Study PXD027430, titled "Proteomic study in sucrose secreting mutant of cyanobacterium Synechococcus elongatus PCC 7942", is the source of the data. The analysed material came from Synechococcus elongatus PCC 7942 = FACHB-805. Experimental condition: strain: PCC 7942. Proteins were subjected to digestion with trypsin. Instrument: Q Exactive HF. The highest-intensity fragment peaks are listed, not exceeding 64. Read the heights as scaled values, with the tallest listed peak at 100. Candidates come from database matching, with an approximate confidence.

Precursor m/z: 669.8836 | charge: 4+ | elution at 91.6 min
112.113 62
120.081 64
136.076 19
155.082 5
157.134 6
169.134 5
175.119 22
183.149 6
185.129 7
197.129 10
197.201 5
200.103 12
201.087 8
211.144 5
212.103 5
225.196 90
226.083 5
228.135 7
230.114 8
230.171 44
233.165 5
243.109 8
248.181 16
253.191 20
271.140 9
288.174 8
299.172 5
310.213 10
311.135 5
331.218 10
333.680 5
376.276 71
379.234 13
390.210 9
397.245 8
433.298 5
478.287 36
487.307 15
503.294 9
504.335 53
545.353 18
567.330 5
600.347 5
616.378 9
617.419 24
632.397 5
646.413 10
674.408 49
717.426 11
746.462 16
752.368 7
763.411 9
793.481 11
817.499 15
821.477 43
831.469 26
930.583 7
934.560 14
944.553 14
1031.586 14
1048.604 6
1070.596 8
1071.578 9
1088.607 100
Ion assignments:
  376.276 y1 +K(tmt)
  504.335 y2 +Q
  617.419 y3 +L
  746.462 y4 +E
  817.499 y5 +A
  930.583 y6 +L
  331.218 b1 +(tmt)-T
  478.287 b2 +F
  674.408 b4 +PV
  821.477 b5 +F
  934.560 b6 +I
  1048.604 b7 +N
  487.307 y2-NH3
  1031.586 b7-NH3
  646.413 a4
  793.481 a5
  271.140 internal AQA
  120.081 imm. F
  230.171 tag ion
Proposed sequence: (tmt)-TFPVFINQTQAQAALAELQK(tmt)
Match confidence: very high
Mods: a TMT 6/10/11-plex tag on the N-terminus and a TMT 6/10/11-plex tag on K20 | Elemental formula: C117[13C]8H200N28[15N]2O34 | Calculated monoisotopic mass: 2675.5052 Da | Error: +0.0 ppm | Bond coverage: 12 of 19 | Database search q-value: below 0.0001 | Observed mass: 2675.505 Da | Residues the ladder does not order: P3-V4, Q8-A14